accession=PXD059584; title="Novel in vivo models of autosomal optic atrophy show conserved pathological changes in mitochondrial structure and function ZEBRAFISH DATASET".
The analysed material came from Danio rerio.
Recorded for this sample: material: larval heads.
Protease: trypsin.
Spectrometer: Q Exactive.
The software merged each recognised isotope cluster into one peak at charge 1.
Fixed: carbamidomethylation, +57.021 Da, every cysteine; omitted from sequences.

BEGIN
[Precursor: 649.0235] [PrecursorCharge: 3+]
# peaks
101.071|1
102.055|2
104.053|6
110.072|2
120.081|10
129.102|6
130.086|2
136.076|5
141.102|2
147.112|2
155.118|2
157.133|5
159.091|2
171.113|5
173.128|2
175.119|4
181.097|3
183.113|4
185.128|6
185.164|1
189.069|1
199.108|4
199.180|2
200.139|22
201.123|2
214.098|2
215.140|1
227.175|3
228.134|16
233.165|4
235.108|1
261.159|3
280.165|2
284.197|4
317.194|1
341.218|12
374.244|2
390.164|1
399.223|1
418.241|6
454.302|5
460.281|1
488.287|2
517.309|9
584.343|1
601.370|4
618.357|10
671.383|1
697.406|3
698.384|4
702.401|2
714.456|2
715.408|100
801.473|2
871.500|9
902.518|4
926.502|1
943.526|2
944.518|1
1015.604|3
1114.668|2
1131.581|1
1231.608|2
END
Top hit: NIILFLGDGMGVPTVTAAR (confidence 0.99)
PTMs: none; Calculated mass: 1944.0503 Da; Error: -0.8 ppm; Matched intensity: 80%; Backbone bonds with an ion: 14 of 18; From protein: Alkaline phosphatase (alpl, F1Q5B5)
Peaks accounted for: {"175.119": "y1", "317.194": "y3", "418.241": "y4", "517.309": "y5", "618.357": "y6", "715.408": "y7", "871.500": "y9", "1231.608": "y13", "228.134": "b2", "341.218": "b3", "454.302": "b4", "601.370": "b5", "714.456": "b6", "943.526": "b9", "1131.581": "b11", "697.406": "y7-H2O", "698.384": "y7-NH3", "584.343": "b5-NH3", "926.502": "b9-NH3", "200.139": "a2", "171.113": "int. LG", "173.128": "int. TV-CO", "181.097": "int. PT-H2O", "183.113": "int. TV-H2O", "189.069": "int. GM", "199.108": "int. PT", "199.180": "int. II-CO", "201.123": "int. TV", "227.175": "int. II", "233.165": "int. LF-CO", "261.159": "int. LF", "374.244": "int. ILF", "399.223": "int. PTVT", "104.053": "imm. M", "120.081": "imm. F"}